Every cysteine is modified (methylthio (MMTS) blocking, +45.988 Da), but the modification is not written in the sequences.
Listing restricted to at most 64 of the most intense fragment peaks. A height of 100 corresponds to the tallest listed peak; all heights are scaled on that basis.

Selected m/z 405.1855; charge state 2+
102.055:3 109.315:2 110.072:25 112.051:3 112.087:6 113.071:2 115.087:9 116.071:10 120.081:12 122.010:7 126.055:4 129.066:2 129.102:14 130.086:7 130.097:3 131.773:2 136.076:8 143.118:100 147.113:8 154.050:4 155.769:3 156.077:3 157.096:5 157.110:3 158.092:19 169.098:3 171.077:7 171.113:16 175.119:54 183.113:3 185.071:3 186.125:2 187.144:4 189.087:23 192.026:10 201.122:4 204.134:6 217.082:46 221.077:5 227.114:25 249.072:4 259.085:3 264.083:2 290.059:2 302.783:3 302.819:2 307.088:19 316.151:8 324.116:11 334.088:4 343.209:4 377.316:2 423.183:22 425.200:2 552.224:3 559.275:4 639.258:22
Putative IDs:
#1 AVSEVCR (0.95)
PTMs: only the fixed ones | Calculated monoisotopic mass: 808.3571 Da | Bonds covered: 5 of 6 | Protein match: RNA-binding protein RO60 (RO60, P10155) | Position in protein: 114-120 | Species: Homo sapiens | Measured neutral mass: 808.356 Da
Annotated peaks:
ion	m/z
a2	143.118
y1	175.119
int SE	217.082
int SE-CO	189.087
y3	423.183
y5	639.258
y2-NH3	307.088
y1-NH3	158.092
b2	171.113
y2	324.116
int VSE	316.151
imm. R-NH3	112.087
int VC-CO	221.077
int VC	249.072
y4	552.224
imm. E	102.055
y1-H2O	157.110

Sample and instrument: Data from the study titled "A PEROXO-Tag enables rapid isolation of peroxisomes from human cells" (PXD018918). The specimen is from Homo sapiens. Peptides were produced with trypsin as the protease. Measured on Q Exactive HF-X.